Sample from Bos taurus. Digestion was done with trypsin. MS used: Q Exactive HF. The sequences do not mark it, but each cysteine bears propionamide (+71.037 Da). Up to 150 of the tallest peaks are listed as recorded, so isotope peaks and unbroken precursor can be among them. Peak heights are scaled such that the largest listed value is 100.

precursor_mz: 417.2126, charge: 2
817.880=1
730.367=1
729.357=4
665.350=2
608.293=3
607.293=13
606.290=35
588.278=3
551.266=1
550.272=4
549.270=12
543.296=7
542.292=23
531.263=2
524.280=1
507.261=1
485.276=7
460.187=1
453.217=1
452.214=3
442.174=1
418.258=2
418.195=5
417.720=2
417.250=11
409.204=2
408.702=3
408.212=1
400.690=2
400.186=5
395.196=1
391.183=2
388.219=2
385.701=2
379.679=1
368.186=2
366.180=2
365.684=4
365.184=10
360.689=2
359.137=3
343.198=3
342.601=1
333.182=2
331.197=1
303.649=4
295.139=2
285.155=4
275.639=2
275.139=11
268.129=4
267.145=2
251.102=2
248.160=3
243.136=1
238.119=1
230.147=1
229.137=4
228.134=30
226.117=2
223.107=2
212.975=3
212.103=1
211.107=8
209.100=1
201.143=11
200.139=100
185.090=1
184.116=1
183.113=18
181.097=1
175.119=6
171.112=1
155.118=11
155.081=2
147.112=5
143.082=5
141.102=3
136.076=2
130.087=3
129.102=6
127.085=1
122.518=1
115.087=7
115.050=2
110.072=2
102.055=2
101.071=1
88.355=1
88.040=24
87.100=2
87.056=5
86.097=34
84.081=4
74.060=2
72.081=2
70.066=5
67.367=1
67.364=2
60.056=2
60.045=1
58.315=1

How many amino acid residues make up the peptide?
The peptide has 8 residues.

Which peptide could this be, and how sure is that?
NLGPGM(ox)TK (high)

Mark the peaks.
200.14 a2
606.29 y6
86.10 imm(L/I)
228.13 b2
542.29 y6-CH4SO
607.29 y6 iso1
549.27 y5
201.14 a2 iso1
275.14 y5 2+
365.18 b4-NH3
211.11 b2-NH3
543.30 y6-CH4SO iso1
129.10 y1-H2O
87.06 a1
70.07 imm(P)
147.11 y1
550.27 y5 iso1
303.65 y6 2+
285.16 b3
84.08 imm(K-NH3)
229.14 b2 iso1
268.13 b3-NH3
608.29 y6 iso2
248.16 y2
452.21 y4
588.28 y6-H2O
408.70 parent-NH3 2+
359.14 GPGM(ox) internal
130.09 y1-NH3
409.20 parent-NH3 2+ iso1
87.10 imm(L/I) iso1
295.14 y6-NH3 2+
275.64 y5 2+ iso1
388.22 y4-CH4SO
531.26 y5-H2O
74.06 imm(T)
267.15 b3-H2O
155.08 GP internal
395.20 y3
453.22 y4 iso1
331.20 y3-CH4SO
171.11 LG internal
212.10 GPG internal
127.09 GP-CO internal
230.15 y2-H2O

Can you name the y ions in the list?
y1, y2, y3, y4, y5 and y6.

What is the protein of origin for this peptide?
Vinculin (VCL, A0ABI0NNT6), residues 163 to 170 (shared; other genes: 1).

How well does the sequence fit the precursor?
With a calculated m/z of 417.2129, the error comes to -0.8 ppm.

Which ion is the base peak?
m/z 200.139 represents a2, namely the first 2 residues (NL), charge 1+, minus CO.